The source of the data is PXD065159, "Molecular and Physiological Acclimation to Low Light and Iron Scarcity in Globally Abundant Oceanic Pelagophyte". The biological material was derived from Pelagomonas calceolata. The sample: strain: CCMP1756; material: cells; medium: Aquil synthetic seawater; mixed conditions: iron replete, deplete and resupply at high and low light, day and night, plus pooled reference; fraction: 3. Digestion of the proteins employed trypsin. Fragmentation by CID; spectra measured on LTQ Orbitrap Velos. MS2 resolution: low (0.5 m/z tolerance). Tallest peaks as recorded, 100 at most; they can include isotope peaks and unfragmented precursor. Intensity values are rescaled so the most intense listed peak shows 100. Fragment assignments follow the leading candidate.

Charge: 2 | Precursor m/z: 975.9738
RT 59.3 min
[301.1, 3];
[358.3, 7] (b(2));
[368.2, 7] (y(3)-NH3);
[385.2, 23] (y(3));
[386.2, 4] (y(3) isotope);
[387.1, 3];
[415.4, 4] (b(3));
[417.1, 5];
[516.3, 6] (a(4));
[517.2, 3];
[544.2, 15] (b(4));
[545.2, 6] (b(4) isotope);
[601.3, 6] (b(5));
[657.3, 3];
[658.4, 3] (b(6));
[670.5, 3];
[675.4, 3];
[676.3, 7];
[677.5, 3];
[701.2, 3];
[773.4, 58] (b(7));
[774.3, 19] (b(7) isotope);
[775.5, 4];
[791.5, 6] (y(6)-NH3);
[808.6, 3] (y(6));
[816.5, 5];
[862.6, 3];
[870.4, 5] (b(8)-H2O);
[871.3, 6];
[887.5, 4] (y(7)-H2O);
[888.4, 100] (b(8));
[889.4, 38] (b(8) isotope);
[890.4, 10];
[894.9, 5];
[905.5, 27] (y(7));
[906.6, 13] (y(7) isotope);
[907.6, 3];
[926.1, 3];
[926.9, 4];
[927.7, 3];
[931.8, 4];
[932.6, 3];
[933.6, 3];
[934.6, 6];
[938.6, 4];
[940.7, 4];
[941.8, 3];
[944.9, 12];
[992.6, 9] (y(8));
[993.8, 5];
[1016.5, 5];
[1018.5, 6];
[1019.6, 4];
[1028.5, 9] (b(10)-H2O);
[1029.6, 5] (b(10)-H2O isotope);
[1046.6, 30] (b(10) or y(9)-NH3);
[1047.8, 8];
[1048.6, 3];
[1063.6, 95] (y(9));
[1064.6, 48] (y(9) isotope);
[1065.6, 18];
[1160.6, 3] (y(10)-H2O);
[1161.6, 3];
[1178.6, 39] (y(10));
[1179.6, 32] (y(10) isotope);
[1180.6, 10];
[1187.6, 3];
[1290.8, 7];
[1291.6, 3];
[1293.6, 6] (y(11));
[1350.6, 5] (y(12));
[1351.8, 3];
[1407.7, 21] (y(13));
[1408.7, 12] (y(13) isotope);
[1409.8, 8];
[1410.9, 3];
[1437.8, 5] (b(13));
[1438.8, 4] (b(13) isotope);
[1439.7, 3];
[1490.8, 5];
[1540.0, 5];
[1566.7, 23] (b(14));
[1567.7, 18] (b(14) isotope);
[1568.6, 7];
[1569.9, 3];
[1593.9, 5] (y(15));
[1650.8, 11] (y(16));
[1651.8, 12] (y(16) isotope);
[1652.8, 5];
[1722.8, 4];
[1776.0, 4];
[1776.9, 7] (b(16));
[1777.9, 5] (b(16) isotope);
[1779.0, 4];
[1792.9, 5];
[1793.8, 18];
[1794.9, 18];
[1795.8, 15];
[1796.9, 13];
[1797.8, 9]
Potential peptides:
- [TMT6plex]-AGGEGGDDASPFFEPLR: 99%
Modified residues: a TMT 6/10/11-plex tag on the N-terminus
Elemental formula: C83[13C]4H128N21[15N]O29
Mass error: +0.4 ppm
Share of listed intensity explained: 70%
From protein: SEC7 domain-containing protein (PCAL00307_LOCUS6331, A0A7S3ZQR5)
Residues: 41-57
Taxon: Pelagomonas calceolata
Observed mass: 1949.933 Da
Order not shown by the fragments: P15-L16